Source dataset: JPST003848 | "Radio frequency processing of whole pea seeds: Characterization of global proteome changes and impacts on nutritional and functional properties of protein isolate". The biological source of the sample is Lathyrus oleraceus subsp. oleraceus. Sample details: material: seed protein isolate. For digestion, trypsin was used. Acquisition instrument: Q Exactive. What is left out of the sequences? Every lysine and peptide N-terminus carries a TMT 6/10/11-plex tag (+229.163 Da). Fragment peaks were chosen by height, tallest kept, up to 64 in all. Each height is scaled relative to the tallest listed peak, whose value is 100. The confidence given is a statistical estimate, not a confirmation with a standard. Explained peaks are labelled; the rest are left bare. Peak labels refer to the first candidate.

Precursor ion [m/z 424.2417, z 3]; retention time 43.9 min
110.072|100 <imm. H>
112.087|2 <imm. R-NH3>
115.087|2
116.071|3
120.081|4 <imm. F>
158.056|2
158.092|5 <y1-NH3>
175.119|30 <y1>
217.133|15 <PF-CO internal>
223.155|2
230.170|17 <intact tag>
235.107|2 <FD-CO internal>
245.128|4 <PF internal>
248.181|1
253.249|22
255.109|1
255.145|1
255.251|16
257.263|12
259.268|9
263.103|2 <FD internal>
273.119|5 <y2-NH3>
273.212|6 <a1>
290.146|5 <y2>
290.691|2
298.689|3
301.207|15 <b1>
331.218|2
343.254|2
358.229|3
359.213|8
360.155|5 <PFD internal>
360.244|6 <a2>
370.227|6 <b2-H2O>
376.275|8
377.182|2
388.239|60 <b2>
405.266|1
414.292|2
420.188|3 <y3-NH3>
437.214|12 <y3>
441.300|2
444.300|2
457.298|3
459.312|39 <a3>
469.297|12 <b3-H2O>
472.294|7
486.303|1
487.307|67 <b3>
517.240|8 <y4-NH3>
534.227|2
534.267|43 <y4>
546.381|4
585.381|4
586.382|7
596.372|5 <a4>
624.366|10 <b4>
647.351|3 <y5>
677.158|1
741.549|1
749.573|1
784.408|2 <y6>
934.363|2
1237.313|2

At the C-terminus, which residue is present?
R (arginine).

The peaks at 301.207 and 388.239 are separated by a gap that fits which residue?
Gap: 87.032 | Match: serine (S) | Residue mass: 87.032

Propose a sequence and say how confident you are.
ASVHLPFDR, 0.99

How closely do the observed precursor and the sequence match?
The error is 0.0 ppm, given a calculated m/z of 424.2417.

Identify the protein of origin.
Translocon-associated protein subunit alpha (KIW84_050079, A0A9D4WGH5, Pisum sativum), residues 107 to 115 (other genes whose proteins hold it: 3).

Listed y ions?
y1, y2, y3, y4, y5 and y6.